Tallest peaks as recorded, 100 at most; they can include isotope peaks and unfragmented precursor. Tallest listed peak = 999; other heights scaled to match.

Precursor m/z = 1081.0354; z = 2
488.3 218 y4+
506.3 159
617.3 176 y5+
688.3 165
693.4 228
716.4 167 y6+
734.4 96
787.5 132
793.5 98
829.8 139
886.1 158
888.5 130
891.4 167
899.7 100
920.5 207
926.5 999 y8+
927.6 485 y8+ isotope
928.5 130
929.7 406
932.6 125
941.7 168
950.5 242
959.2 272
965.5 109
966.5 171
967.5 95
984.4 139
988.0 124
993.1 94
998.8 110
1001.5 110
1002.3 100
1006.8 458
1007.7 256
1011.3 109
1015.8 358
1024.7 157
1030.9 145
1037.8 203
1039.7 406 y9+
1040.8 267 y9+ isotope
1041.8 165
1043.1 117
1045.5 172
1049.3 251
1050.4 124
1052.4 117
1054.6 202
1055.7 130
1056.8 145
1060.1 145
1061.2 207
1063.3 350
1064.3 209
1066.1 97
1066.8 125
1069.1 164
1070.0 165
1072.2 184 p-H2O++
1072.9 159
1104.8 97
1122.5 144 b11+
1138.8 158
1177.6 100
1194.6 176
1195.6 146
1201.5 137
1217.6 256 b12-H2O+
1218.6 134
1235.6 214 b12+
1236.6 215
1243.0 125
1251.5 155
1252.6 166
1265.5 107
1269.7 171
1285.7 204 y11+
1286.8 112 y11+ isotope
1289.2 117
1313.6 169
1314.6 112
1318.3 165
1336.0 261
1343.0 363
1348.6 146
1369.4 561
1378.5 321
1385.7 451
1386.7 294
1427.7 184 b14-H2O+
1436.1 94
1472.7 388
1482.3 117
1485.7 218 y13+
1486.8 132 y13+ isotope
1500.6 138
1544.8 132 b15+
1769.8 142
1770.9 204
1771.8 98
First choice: GQC(+57.02)SATASLM(+15.99)VLPLVEEPSR
Confidence in the match: secure, 99%
Mods: carbamidomethylation on C3 and oxidation on M10
Elemental formula: C90H153N25O32S2
Error: +0.3 ppm
Share of listed intensity explained: 23%
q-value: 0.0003
Protein match: Titin (TTN, Q8WZ42)
Location: 34140-34159
Measured neutral mass: 2160.056 Da

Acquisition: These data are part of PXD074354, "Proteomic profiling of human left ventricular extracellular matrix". Sample species: Homo sapiens. Proteolysis was carried out with trypsin. The mass spectrometer used was LTQ Orbitrap, with CID as the fragmentation method. Expect fragment mass errors of up to 0.5 m/z.